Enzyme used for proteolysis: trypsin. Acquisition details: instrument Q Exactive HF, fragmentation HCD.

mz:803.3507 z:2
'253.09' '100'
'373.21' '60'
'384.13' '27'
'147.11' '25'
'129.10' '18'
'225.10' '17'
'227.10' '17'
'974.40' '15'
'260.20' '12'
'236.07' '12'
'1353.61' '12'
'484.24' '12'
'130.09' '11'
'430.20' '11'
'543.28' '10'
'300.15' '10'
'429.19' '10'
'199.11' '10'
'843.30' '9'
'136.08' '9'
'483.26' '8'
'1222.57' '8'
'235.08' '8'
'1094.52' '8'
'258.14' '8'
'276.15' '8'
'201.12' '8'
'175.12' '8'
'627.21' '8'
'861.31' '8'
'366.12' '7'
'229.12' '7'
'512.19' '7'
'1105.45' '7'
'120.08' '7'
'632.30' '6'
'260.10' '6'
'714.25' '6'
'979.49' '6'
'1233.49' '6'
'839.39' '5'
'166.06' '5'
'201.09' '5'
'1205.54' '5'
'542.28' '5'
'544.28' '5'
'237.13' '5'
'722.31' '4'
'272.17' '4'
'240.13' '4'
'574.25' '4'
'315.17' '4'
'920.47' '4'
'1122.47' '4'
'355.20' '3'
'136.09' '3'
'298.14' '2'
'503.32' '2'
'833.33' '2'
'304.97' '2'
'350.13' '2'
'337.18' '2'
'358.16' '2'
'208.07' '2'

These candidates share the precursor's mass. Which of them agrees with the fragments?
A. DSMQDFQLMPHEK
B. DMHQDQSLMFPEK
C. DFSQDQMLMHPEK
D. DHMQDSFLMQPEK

D, DHMQDSFLMQPEK.

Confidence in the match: 0.99
Peaks accounted for:
ion	m/z
y1	147.11
y2	276.15
y3	373.21
y5	632.30
y8	979.49
y9	1094.52
y10	1222.57
y11	1353.61
b2	253.09
b3	384.13
b4	512.19
b5	627.21
b6	714.25
b7	861.31
b8	974.40
b9	1105.45
b10	1233.49
y1-18	129.10
y1-17	130.09
y2-18	258.14
y3-18	355.20
y4-18	483.26
y4-17	484.24
y10-17	1205.54
b2-18	235.08
b3-18	366.12
b7-18	843.30
a2	225.10
internal PE-28	199.11
internal PE	227.10
internal MQ	260.10
internal DSF	350.13
immonium F	120.08